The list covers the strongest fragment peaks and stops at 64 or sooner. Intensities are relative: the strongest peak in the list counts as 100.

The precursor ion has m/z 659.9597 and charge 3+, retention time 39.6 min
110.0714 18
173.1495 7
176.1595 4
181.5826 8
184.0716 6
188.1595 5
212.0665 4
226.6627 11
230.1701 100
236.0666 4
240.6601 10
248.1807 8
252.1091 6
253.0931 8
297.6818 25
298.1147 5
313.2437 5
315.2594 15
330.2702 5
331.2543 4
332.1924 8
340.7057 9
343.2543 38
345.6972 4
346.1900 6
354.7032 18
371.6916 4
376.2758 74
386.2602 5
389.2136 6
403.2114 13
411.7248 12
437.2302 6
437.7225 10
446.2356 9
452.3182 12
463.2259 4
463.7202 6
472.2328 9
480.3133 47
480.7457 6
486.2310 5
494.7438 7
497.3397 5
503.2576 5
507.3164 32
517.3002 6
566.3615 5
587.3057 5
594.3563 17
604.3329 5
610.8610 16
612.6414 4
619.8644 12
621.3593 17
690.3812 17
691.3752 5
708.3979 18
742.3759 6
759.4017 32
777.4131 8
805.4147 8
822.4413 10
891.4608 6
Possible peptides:
- (+229.16)-LHNNNS(+79.97)NSS(+79.97)NMK(+229.16)	almost certain
Chemical formula: C68[13C]8H128N22[15N]2O31P2S
Precursor mass error: -0.5 ppm
Order not shown by the fragments: S6-S9
Marked peaks:
110.0714  immonium H
230.1701  cleaved tag
240.6601  b2(2+)
252.1091  HN internal
297.6818  b3(2+)
315.2594  a1
343.2543  b1
345.6972  b4-H2O(2+)
346.1900  b4-NH3(2+)
354.7032  b4(2+)
376.2758  y1
389.2136  y5-H3PO4(2+)
403.2114  b5-NH3(2+)
411.7248  b5(2+)
446.2356  b6-H3PO4(2+)
452.3182  a2
480.3133  b2
503.2576  b7-H3PO4(2+)
507.3164  y2
566.3615  a3
594.3563  b3
604.3329  y3-NH3
621.3593  y3
691.3752  b4-NH3
708.3979  b4
777.4131  y5-H3PO4
805.4147  b5-NH3
822.4413  b5
891.4608  b6-H3PO4

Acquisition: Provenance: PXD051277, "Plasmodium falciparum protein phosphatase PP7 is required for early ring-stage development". Sample: Plasmodium falciparum 3D7. Sample conditions: strain: 3D7 DiCre PP7-HA:loxP; material: schizonts (saponin-lysed parasite pellet); medium: RPMI 1640 with Albumax II in human erythrocytes; extract: SMOAC phosphopeptide enrichment, basic reversed-phase fractionation; tmt channels: vehicle (DMSO) vs rapamycin-induced PP7 disruption, 5 each; fraction: fraction 4. Peptides were produced with trypsin as the protease. Instrument used: Orbitrap Eclipse. Fragmentation used: HCD.